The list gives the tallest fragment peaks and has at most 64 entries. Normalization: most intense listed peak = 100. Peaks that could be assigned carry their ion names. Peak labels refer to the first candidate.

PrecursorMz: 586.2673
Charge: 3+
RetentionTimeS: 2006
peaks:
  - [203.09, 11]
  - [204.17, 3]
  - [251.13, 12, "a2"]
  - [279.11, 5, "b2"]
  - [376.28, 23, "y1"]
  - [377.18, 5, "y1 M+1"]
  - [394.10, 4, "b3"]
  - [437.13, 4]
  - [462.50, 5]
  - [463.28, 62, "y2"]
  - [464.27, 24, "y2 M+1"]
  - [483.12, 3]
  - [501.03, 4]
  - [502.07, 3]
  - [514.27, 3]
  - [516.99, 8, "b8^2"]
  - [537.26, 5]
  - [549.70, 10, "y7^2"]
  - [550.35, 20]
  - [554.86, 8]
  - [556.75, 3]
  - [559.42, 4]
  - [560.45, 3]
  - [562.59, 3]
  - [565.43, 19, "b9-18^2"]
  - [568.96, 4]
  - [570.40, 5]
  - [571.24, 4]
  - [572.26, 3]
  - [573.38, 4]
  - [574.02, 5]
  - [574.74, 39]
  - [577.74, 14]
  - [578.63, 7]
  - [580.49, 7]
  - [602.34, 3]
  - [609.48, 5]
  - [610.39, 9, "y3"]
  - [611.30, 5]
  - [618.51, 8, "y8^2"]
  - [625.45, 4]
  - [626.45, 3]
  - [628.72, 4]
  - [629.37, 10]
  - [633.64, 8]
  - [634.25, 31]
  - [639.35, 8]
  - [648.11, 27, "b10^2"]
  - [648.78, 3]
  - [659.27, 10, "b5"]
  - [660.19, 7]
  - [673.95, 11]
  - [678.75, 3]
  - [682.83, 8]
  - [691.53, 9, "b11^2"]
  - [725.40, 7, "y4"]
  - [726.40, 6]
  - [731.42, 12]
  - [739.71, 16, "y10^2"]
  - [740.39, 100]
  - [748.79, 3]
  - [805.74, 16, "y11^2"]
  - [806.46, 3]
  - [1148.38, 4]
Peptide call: FMDQHPEM(ox)DFSK(tmt)
P(correct): 99%
Also possible: none close
Modified residues: oxidation on M8 and a TMT 6/10/11-plex tag on K12
Monoisotopic mass: 1755.7799 Da
Mass error: +0.1 ppm
Intensity explained: 40%
Bonds covered: 9 of 11
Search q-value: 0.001
Protein match: Nuclear migration protein nudC (NUDC, Q9Y266)
Taxon: Homo sapiens

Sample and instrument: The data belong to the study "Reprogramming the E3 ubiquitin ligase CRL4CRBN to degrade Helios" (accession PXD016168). Derived from Homo sapiens. Peptides were produced with trypsin as the protease. Data were collected with CID fragmentation on Orbitrap Fusion Lumos. Fragment masses are of low resolution, good to about 0.5 m/z.